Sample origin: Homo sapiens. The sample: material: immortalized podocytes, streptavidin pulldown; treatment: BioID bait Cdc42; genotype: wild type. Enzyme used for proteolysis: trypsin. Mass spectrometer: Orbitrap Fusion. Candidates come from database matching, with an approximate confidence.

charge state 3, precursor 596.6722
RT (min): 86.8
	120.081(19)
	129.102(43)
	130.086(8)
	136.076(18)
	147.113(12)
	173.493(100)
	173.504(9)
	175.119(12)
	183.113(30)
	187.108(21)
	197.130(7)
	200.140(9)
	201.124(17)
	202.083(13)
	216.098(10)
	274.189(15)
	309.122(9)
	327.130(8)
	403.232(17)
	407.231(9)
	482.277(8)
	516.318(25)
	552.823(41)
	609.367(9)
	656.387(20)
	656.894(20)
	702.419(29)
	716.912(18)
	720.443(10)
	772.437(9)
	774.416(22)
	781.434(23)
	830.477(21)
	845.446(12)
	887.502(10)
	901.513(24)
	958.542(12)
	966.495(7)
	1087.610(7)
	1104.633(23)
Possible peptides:
1. SNFKPSLLAQK(+58.01)IEVR: 75%
2. anything else: 25%
Measured neutral mass: 1786.995 Da
Fragment matches: 702.419: y5, 516.318: y4, 901.513: y7, 774.416: b7, 830.477: y6, 656.894: y11++ 13C, 656.387: y11++, 120.081: Imm-F, 403.232: y3, 274.189: y2, 202.083: b2, 175.119: y1, 958.542: b9, 887.502: b8, 720.443: y12++, 407.231: y6-NH3++